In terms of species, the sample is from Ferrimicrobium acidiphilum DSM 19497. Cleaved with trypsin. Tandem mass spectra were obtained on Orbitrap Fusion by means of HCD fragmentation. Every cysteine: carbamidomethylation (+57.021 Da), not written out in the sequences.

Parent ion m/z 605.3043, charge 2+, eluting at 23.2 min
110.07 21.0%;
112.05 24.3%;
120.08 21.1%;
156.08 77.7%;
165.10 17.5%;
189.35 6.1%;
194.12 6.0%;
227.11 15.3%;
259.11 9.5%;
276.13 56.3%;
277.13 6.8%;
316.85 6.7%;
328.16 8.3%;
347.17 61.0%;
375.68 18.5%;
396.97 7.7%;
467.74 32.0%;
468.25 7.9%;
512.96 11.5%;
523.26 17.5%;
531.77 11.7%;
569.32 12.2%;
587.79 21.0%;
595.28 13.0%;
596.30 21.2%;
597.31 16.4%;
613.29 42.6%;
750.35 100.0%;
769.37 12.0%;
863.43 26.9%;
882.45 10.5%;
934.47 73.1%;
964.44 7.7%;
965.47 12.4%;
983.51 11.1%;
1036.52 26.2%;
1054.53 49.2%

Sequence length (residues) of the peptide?
11 residues.

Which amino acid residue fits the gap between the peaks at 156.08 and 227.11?
gap=71.03; residue=alanine (A); residue mass=71.04

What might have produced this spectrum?
FQAIHGDLTAH
Certainty: 99%

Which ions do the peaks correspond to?
imm. H (110.07) | imm. F (120.08) | y(1) (156.08) | y(2) (227.11) | b(2)-NH3 (259.11) | b(2) (276.13) | y(3) (328.16) | b(3) (347.17) | y(7) 2+ (375.68) | y(9) 2+ (467.74) | y(10)-NH3 2+ (523.26) | y(10) 2+ (531.77) | a(5) (569.32) | y(6)-H2O (595.28) | precursor-H2O 2+ (596.30) | b(5) (597.31) | y(6) (613.29) | y(7) (750.35) | b(7) (769.37) | y(8) (863.43) | b(8) (882.45) | y(9) (934.47) | b(9)-H2O (965.47) | b(9) (983.51) | b(10)-H2O (1036.52) | b(10) (1054.53)

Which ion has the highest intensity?
The ion observed at m/z 750.35 is y(7). It represents the last 7 residues (HGDLTAH), charge 1+.

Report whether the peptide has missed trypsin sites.
None.

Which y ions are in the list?
y1, y2, y3, y6, y7, y8, y9 and y10.

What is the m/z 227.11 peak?
For m/z 227.11, the assignment is y(2): the last 2 residues (AH), charge 1+.